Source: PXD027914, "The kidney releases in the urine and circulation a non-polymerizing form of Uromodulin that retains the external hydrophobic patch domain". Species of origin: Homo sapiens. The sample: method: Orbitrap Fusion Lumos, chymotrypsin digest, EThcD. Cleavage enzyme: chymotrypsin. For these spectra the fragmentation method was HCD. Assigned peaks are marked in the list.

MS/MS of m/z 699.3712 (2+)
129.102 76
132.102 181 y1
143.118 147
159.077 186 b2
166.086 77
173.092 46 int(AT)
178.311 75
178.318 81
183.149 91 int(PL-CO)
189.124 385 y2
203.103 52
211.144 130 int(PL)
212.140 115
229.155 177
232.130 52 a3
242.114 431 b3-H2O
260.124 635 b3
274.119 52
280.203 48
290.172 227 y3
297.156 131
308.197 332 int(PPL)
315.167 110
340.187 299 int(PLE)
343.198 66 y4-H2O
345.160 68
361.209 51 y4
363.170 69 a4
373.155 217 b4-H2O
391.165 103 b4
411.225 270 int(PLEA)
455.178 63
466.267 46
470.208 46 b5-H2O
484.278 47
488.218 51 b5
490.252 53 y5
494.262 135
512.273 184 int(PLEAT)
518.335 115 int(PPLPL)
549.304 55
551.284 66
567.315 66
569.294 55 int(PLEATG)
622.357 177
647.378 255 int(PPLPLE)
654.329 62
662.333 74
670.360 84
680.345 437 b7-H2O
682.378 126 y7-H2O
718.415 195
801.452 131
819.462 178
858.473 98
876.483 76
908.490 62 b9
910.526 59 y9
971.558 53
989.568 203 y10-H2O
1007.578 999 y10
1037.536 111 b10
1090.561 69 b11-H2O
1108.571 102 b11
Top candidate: TGTMPPLPLEATGL
Estimated probability: 99%
Formula: C62H104N14O20S; Error: +0.5 ppm; Share of listed intensity explained: 70%; Bonds covered: 9 of 13; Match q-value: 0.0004; Taxon: Homo sapiens; Precursor neutral mass: 1396.728 Da; Cleavage: one end was not made by the enzyme; Order not shown by the fragments: T1-G2, P6-L9